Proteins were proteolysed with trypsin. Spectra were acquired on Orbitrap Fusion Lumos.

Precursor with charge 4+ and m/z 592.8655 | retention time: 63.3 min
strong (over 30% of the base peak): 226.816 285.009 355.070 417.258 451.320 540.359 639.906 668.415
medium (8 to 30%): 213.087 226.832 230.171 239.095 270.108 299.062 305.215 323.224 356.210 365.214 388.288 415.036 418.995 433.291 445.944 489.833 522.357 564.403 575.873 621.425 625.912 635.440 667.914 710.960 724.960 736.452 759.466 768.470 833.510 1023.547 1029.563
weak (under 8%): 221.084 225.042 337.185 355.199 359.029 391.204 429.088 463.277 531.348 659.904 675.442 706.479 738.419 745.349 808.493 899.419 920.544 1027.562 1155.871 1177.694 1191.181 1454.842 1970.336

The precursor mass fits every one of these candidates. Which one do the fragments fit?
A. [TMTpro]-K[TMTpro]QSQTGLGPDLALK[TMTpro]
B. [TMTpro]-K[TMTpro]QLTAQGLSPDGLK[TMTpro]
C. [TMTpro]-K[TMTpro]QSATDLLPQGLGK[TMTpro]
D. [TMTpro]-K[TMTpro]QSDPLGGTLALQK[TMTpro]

B, which is [TMTpro]-K[TMTpro]QLTAQGLSPDGLK[TMTpro]. A count of matched b and y ions gives 4 for A, 15 for B, 3 for C and 2 for D.

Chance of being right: 0.99
Assignments:
  213.087 internal-PD
  270.108 internal-PDG
  305.215 tag ion
  355.199 internal-GLSP
  417.258 y5^2
  433.291 b2^2
  451.320 y1
  489.833 b3^2
  531.348 b4-H2O^2
  540.359 b4^2
  564.403 y2
  575.873 b5^2
  621.425 y3
  639.906 b6^2
  659.904 b7-NH3^2
  668.415 b7^2
  724.960 b8^2
  736.452 y4
  759.466 b9-H2O^2
  768.470 b9^2
  808.493 b10-NH3^2
  833.510 y5
  920.544 y6